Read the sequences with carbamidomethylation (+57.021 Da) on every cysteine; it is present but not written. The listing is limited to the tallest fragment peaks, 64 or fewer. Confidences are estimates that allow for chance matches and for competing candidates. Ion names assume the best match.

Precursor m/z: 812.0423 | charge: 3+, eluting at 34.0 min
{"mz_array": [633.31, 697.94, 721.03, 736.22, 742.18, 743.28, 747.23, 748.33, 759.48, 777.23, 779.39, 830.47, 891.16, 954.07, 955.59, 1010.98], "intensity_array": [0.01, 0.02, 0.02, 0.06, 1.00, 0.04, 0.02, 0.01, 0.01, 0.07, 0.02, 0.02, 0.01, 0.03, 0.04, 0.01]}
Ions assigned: {"742.18": "b13(2+) or y13(2+)", "736.22": "b6"}
Peptide: VPNQHCSQSMANEMALLAYNR, probability 0.60
Measured neutral mass: 2433.105 Da

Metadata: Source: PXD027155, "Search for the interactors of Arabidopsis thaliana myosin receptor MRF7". The sample is from Arabidopsis thaliana. Two-week-old whole seedlings; GFP-Trap_A co-immunoprecipitation; short SDS-PAGE clean-up, 1 cm gel lane excised, trypsin digest; LC-MS/MS on LTQ Orbitrap Velos; Proteome Discoverer 1.4 SEQUEST search. The sample: strain: Col-0; material: whole seedlings; genotype: overexpression of GFP-ΔMRF7 (lacking DUF593); treatment: GFP-Trap pull-down; time: 2 weeks; medium: half-strength MS agar; extract: GFP-Trap co-immunoprecipitate, in-gel trypsin digest. Enzyme used for proteolysis: trypsin. The peptide ions were fragmented by CID; the mass spectrometer was LTQ Orbitrap Velos. Low-resolution MS/MS; allow 0.5 m/z on fragment masses.